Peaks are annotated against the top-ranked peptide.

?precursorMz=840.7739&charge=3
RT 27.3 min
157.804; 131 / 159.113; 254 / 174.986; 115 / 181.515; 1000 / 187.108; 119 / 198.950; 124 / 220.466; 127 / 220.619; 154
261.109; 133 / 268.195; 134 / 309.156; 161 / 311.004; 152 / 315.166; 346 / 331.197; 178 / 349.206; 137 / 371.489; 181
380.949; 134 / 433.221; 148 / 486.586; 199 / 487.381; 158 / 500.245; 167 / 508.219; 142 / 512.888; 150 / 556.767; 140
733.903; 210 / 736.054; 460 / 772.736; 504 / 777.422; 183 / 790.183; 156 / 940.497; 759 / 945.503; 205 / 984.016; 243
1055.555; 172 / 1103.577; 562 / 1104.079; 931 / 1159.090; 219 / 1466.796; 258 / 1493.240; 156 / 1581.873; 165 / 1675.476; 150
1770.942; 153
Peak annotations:
331.197: y3 +SPK
945.503: y9
1466.796: y15
733.903: y15^2+
777.422: y16^2+ +S
940.497: y20^2+
984.016: y21^2+ +S
1103.577: y24^2+ +PAA
736.054: y24^3+
187.108: b2 +SV
315.166: b3 +Q
1159.090: y25-NH3^2+
159.113: a2
1104.079: y24^2+ 13C
Rank 1: SVQPAASPSAASPPAGAKPTGYPVSPK
Probability: 0.90
Mods: none; Chemical formula: C112H178N30O36; Calculated monoisotopic mass: 2519.3020 Da; Explained intensity: 48%; Cleavages seen: 8 of 26; Protein match: Uncharacterized protein (CHLRE_09g387912v5, A0A2K3DDV8); Organism: Chlamydomonas reinhardtii; Order not shown by the fragments: S1-V2, P4-A6, P8-A11, P13-K18, P19-V24, S25-K27

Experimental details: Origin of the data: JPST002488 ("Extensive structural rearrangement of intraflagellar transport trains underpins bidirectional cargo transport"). The material is from Chlamydomonas reinhardtii. Sample details: strain: CC-4422 (dhc1b-3, mt+); genotype: dhc1b-3 temperature-sensitive dynein-2 heavy chain mutant; material: cilia; treatment: 34 °C for 10 hours, in situ DSSO cross-linking; medium: Tris-acetate-phosphate (TAP); extract: DSSO cross-linked peptides, size exclusion chromatography fraction; fraction: SEC C4. The digestion used trypsin. Tandem mass spectra were obtained on Orbitrap Eclipse.